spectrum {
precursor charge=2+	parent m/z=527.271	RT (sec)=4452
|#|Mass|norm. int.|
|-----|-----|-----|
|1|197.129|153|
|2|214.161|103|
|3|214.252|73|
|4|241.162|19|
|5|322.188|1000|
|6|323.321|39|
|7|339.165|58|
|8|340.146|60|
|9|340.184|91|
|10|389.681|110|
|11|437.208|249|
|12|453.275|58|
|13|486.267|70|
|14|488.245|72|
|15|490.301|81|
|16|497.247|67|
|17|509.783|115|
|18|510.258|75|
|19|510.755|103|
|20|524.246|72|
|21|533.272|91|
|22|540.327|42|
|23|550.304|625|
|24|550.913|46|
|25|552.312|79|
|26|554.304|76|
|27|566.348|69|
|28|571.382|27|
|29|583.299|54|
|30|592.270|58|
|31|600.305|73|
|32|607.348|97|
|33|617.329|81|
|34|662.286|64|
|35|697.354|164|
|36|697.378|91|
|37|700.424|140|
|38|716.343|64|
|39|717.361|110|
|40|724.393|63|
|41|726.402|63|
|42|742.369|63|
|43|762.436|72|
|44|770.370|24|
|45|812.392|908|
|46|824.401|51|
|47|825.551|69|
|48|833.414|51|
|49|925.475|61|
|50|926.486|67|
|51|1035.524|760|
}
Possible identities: {"QIDFLDFR": 0.99}
Molecular formula: C49H72N12O14; Calculated mass: 1052.5291 Da; Explained intensity: 49%; Protein match: DUF4349 domain-containing protein (SAMN05444388_106126, A0A1M5PZ64); Precursor neutral mass: 1052.527 Da
Fragment assignments:
322.19: y2
339.17: b3-H2O
340.15: b3-NH3
340.18: y5-H2O++
437.21: y3
533.27: y4-NH3
550.30: y4
600.31: b5-NH3
617.33: b5
697.38: y5
812.39: y6
925.48: y7

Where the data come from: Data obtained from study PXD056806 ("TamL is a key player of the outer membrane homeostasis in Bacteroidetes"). Organism(s): Flavobacterium johnsoniae. Experimental condition: medium: CYE medium. Digestion protease: trypsin. The experiment used timsTOF Pro as its mass spectrometer.